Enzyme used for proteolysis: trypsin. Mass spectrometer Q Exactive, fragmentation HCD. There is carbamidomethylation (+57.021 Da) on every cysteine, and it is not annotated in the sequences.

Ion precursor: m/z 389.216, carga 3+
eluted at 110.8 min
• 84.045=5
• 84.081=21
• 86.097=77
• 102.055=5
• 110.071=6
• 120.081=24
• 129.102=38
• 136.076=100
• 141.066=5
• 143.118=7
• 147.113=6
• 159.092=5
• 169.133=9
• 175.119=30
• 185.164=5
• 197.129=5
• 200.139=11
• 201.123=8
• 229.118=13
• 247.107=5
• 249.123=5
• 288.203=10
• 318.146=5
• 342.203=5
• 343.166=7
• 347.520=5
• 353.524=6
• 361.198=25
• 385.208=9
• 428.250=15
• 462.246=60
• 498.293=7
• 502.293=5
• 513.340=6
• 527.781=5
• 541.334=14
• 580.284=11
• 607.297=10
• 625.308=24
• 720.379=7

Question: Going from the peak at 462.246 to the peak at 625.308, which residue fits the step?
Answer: Spacing 163.062 -> tyrosine (Y), residue mass 163.063.

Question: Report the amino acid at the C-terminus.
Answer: The residue is arginine (R).

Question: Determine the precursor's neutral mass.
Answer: 1164.626 Da, from (m/z − 1.00728) × 3.

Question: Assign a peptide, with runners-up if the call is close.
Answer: AKVEIYTWR, probability 0.99

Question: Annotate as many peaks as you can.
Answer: Imm-Y (136.076), Imm-L/I (86.097), y3 (462.246), y1 (175.119), y2 (361.198), y4 (625.308), Imm-K-NH3 (84.081), b4 (428.250), b5 (541.334), VE internal (229.118), b2 (200.139), y4-H2O (607.297), VE-CO internal (201.123), y5-H2O (720.379), a5 (513.340), Imm-E (102.055), Imm-E-H2O (84.045), Imm-W (159.092), VEI internal (342.203)

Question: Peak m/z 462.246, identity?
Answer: It is y3 at m/z 462.246: the last 3 residues (TWR), charge 1+.

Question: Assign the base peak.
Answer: m/z 136.076, ion Imm-Y, the immonium ion of tyrosine.